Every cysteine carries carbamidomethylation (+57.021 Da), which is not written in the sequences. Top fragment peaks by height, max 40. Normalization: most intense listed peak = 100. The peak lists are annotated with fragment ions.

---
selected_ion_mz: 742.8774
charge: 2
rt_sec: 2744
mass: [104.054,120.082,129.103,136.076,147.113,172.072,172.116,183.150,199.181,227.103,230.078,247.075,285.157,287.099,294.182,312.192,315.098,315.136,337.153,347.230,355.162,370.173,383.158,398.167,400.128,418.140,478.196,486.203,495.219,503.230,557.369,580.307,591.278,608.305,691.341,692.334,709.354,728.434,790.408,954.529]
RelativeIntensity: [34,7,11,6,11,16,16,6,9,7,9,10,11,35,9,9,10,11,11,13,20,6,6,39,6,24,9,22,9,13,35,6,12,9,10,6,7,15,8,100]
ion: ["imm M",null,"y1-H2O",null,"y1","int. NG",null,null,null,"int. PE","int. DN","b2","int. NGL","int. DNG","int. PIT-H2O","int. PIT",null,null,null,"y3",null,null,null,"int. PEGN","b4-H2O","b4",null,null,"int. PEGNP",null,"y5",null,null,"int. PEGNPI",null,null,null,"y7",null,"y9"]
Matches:
- MDNGLPEGNPITVK	0.99
Calculated monoisotopic mass: 1483.7341 Da
Precursor error: +4.2 ppm
Cleavages seen: 7 of 13
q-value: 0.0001
Precursor neutral mass: 1483.740 Da

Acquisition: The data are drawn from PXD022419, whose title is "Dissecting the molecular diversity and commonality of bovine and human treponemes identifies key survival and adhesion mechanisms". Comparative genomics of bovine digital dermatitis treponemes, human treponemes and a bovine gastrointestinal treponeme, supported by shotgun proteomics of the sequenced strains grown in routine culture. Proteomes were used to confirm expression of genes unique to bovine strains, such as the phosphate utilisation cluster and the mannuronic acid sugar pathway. Experimental condition: organism: Treponema sp. T19; material: cell pellet. Proteolytic enzyme: trypsin. The mass spectrometer was Q Exactive.